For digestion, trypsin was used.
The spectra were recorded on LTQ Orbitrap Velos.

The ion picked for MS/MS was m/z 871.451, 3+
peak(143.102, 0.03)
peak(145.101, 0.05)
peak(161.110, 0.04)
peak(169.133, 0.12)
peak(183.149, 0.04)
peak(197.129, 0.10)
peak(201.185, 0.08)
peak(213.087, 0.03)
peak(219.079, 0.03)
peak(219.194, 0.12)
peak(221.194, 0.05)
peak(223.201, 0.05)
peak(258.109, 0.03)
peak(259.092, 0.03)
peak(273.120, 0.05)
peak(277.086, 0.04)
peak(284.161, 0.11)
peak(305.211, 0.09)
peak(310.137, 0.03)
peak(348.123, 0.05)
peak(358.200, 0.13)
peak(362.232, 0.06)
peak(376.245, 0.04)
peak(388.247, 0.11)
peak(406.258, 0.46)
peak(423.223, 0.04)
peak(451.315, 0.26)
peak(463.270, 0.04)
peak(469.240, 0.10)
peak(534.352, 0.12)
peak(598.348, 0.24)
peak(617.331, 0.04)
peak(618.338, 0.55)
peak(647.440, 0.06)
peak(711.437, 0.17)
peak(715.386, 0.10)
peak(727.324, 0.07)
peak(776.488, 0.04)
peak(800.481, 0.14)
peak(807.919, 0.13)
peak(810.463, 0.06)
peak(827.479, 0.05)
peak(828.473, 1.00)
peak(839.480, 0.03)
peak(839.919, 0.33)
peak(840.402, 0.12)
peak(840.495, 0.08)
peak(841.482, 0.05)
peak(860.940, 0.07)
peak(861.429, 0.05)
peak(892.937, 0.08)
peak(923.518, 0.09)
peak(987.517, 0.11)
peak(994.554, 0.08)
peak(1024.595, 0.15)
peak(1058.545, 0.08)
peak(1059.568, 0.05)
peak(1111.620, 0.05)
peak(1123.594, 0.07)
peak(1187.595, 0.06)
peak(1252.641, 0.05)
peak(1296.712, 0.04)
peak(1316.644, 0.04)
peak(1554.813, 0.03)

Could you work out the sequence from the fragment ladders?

Precursor m/z = 871.451, charge = 3+, neutral mass = 2611.331 Da.

Reading from the C-terminal end, the y series starts at water plus a proton (19.018):
y1 451.315: +432.297 = K(+304.21)
y2 598.348: +147.033 = M(+15.99)
y3 711.437: +113.089 = L/I
y4 840.495: +129.058 = E
y5 987.517: +147.022 = M(+15.99)
y6 1058.545: +71.028 = A
y7 1187.595: +129.050 = E
y8 1316.644: +129.049 = E
From the last y ion to the intact peptide (MH+): 1295.69 = an unresolved gap

b ladder, read from the N-terminal end, beginning with a proton (1.007):
b1 406.258: +405.251 = T with the terminal +304.21
b3 618.338: +212.080 = a gap (could be D + P, in either order)
b4 715.386: +97.048 = P
b5 828.473: +113.087 = L/I
b7 1024.595: +196.122 = a gap (could be P + V, in either order)
b8 1111.620: +87.025 = S
b10 1296.712: +185.092 = a gap (could be A + N, or G + Q, in either order)
b12 1554.813: +258.101 = perhaps E + E

Result: (+304.21)-T<gap 212.080>PL<gap 196.122>S<gap 185.092>EEAM(+15.99)ELM(+15.99)K(+304.21), incomplete where a mass is shown. Mass does not tell L from I, so L stands for either.

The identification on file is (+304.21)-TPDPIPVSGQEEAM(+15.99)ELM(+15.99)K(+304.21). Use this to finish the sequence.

212.080 Da is PD, whose residues add up to 212.080.
196.122 Da is PV, whose residues add up to 196.121.
185.092 Da is GQ, whose residues add up to 185.080.
The peptide's calculated mass is 2611.333 Da.

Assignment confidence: firm
Peaks accounted for: 451.315 = y1 +K(+304.21), 598.348 = y2 +M(+15.99), 711.437 = y3 +L, 840.495 = y4 +E, 987.517 = y5 +M(+15.99), 1058.545 = y6 +A, 1187.595 = y7 +E, 1316.644 = y8 +E, 892.937 = y13++, 406.258 = b1 +(+304.21)-T, 618.338 = b3 +PD, 715.386 = b4 +P, 828.473 = b5 +I, 1024.595 = b7 +PV, 1111.620 = b8 +S, 1296.712 = b10 +GQ, 1554.813 = b12 +EE, 534.352 = y2-CH4SO, 647.440 = y3-CH4SO, 923.518 = y5-CH4SO, 994.554 = y6-CH4SO, 1123.594 = y7-CH4SO, 1252.641 = y8-CH4SO, 860.940 = y13-CH4SO++, 810.463 = b5-H2O, 800.481 = a5, 169.133 = internal PV-CO, 197.129 = internal PV, 213.087 = internal PD, 219.079 = internal AM(+15.99), 258.109 = internal QE, 259.092 = internal EE, 273.120 = internal SGQ, 277.086 = internal M(+15.99)E, 284.161 = internal PVS, 310.137 = internal PDP, 348.123 = internal EAM(+15.99), 423.223 = internal PDPI, 469.240 = internal PVSGQ, 305.211 = whole tag